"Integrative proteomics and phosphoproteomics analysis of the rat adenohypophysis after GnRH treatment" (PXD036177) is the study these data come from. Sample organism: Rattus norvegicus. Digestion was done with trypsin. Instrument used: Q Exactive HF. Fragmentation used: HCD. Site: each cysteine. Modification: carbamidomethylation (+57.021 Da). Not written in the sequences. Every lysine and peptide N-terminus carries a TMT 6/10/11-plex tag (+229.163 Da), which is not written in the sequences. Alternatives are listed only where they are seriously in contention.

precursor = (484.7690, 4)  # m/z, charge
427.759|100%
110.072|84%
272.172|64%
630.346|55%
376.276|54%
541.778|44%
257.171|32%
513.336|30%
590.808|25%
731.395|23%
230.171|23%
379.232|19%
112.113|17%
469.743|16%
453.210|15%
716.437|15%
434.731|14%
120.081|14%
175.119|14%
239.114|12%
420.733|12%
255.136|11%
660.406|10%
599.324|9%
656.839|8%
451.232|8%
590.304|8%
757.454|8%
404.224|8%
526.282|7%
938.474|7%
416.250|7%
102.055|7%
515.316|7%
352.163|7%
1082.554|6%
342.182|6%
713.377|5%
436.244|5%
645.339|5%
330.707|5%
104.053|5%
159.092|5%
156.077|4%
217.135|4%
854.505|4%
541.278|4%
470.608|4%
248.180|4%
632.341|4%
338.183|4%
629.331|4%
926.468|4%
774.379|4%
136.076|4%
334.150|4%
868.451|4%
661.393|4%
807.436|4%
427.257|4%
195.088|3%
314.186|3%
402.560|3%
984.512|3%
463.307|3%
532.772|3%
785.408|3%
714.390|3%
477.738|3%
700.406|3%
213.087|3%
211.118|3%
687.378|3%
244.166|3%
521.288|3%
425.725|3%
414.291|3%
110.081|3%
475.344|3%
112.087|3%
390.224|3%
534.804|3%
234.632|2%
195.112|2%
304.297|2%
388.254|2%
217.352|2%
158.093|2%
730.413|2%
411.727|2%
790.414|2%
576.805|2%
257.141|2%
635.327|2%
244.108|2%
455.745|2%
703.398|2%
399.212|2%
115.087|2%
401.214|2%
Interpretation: WVDTHVDPPFHK - 99%
Mods: only the fixed ones; Molecular formula: C86[13C]8H136N20[15N]2O22; Calculated mass: 1935.0409 Da; Matched intensity: 63%; Bond coverage: 10 of 11; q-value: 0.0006; From protein: Magnesium-dependent phosphatase 1 (Mdp1, D4A4U3); Residues: 20-31; Species: Rattus norvegicus; Stretches of unproven order: V6-D7
Peaks accounted for: {"110.072": "immonium H", "120.081": "immonium F", "159.092": "immonium W", "195.112": "int(PP)", "211.118": "int(TH-CO)", "213.087": "int(DP)", "230.171": "whole tag", "239.114": "int(TH)", "257.171": "y2(2+)", "330.707": "y3(2+)", "338.183": "int(THV)", "342.182": "int(PPF)", "352.163": "int(HVD)", "376.276": "y1", "379.232": "y4(2+)", "388.254": "a1", "402.560": "y8(3+)", "416.250": "b1", "425.725": "b5-H2O(2+)", "427.759": "y5(2+)", "434.731": "b5(2+)", "436.244": "y9(3+)", "453.210": "int(VDTH)", "513.336": "y2", "515.316": "b2", "532.772": "b7-H2O(2+)", "534.804": "y7(2+)", "541.778": "b7(2+)", "590.304": "b8(2+)", "630.346": "b3", "660.406": "y3", "703.398": "a4", "713.377": "b4-H2O", "731.395": "b4", "757.454": "y4", "854.505": "y5", "868.451": "b5", "1082.554": "b7"}